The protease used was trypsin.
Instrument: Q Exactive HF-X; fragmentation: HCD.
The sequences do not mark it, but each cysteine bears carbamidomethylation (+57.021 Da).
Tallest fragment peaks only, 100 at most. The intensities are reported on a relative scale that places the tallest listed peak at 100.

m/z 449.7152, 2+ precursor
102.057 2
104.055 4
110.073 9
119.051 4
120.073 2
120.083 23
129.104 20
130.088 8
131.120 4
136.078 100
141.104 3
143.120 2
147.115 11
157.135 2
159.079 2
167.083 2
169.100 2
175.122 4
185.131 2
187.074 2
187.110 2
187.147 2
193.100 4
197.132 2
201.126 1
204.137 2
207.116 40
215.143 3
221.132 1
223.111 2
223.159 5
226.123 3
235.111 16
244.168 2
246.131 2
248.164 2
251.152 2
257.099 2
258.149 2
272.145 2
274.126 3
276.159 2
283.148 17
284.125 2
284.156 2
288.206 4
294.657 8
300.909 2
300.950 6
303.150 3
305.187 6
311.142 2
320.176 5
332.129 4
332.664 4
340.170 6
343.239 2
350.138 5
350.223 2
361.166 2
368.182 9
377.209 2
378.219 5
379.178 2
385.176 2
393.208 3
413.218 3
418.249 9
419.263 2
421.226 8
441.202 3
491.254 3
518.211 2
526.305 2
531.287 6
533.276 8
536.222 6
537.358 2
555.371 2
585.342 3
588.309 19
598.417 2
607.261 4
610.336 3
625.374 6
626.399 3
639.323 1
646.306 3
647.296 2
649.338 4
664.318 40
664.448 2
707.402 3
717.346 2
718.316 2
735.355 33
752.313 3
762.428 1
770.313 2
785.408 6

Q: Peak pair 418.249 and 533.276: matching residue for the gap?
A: The observed gap, 115.027, agrees with the residue mass of aspartate (D), 115.027.

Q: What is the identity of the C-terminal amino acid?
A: Lysine (K).

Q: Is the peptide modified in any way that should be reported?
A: No, there is none to report.

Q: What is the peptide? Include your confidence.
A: YAMDRDK, probability 95%

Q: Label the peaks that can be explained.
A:
104.055	Imm-M
129.104	y1-H2O
130.088	y1-NH3
136.078	Imm-Y
147.115	y1
207.116	a2
235.111	b2
332.664	y5²⁺
368.182	y6²⁺
418.249	y3
441.202	parent-NH3²⁺
518.211	MDRD internal
533.276	y4
646.306	y5-H2O
647.296	y5-NH3
664.318	y5
717.346	y6-H2O
735.355	y6
752.313	b6

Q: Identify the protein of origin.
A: 2,3-bisphosphoglycerate-independent phosphoglycerate mutase (gpmI, A0A2R7ZYQ7, Carnobacterium divergens), residues 187 to 193 (not unique: other genes encoding it, 3).

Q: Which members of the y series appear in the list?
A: y1, y3, y4, y5 and y6.

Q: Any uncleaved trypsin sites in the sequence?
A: Yes; the enzyme missed 1, after R5.

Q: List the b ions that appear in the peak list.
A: b2 and b6.